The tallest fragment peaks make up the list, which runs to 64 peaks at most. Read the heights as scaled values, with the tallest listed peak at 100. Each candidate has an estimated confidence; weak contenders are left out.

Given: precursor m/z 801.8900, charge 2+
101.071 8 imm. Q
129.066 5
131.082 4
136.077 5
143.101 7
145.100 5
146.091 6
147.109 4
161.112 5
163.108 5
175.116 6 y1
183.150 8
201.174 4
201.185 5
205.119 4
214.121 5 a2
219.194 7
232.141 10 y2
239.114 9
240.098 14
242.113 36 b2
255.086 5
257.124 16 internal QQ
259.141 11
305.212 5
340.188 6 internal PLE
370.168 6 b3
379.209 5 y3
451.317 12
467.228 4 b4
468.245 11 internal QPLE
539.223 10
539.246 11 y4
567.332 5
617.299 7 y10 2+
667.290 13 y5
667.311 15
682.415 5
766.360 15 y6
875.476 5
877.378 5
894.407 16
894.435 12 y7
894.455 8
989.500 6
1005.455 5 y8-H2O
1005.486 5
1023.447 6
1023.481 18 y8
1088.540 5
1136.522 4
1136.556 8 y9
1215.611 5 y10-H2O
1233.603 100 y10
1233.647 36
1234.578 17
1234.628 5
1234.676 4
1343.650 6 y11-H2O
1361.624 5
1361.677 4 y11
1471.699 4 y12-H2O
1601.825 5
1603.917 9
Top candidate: [Acetyl]-AQQPLEQVQC[Carbamidomethyl]FGR
Conf.: near certain
Modified residues: acetylation on the N-terminus and carbamidomethylation on C10 | Elemental formula: C68H107N21O22S | Calculated mass: 1601.7620 Da | Intensity explained: 51% | Bonds covered: 11 of 12 | Protein: 40S ribosomal protein S16 (Ahy_B03g062439, A0A444ZU35) | Position in protein: 2-14 | Species: Arachis hypogaea | Stretches of unproven order: A1-Q2

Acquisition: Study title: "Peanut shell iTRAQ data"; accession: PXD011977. The biological material was derived from Arachis hypogaea. Conditions of this sample: run type: fraction series; material: shell; extract: high-pH reversed-phase peptide fraction; itraq channels: mixed treatment conditions. Proteins were digested with trypsin. The experiment used TripleTOF 5600 as its mass spectrometer.